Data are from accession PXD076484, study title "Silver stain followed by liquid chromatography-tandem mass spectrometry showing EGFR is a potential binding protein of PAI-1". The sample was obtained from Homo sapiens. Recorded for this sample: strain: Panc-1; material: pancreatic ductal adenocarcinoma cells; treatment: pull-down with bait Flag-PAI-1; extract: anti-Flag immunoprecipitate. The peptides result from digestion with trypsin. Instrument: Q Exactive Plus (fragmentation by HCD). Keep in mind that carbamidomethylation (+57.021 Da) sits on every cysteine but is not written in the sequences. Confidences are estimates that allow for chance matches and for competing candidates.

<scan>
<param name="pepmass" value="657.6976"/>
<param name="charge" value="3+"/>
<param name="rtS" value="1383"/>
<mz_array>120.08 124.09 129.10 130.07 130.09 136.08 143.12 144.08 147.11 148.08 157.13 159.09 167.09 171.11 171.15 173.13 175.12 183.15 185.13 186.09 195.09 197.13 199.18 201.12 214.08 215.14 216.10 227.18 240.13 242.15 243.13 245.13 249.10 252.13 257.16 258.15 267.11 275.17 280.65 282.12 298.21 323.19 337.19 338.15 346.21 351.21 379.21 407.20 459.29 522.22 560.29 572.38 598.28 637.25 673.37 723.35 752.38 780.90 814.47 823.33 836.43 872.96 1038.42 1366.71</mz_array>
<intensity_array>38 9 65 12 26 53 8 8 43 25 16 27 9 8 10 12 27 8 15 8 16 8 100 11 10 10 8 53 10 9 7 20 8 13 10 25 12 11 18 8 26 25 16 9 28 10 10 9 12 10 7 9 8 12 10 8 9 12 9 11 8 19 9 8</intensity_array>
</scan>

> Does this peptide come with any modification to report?
Nope.

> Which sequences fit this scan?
{"IIALGHSGFEMDKLIAQK": "99%"}

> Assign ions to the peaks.
imm(F) 120.08
y1-H2O+ 129.10
y1-NH3+ 130.09
y1+ 147.11
a2+ 199.18
b2+ 227.18
internal-ALG 242.15
y2-H2O+ 257.16
y2-NH3+ 258.15
y2+ 275.17
internal-GHS 282.12
b3+ 298.21
y3+ 346.21
internal-ALGH 379.21
y4+ 459.29
y5+ 572.38
y13++ 752.38
y14++ 780.90
y16++ 872.96
y12+ 1366.71

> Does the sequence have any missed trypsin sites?
1; cleavage was missed after K13.

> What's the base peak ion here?
What appears at m/z 199.18 is a2+, namely the first 2 residues (II), charge 1+, minus CO.

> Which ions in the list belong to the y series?
y1, y2, y3, y4, y5, y12, y13, y14 and y16.

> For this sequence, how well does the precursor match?
Calculated m/z 657.6959 implies an error of +2.6 ppm.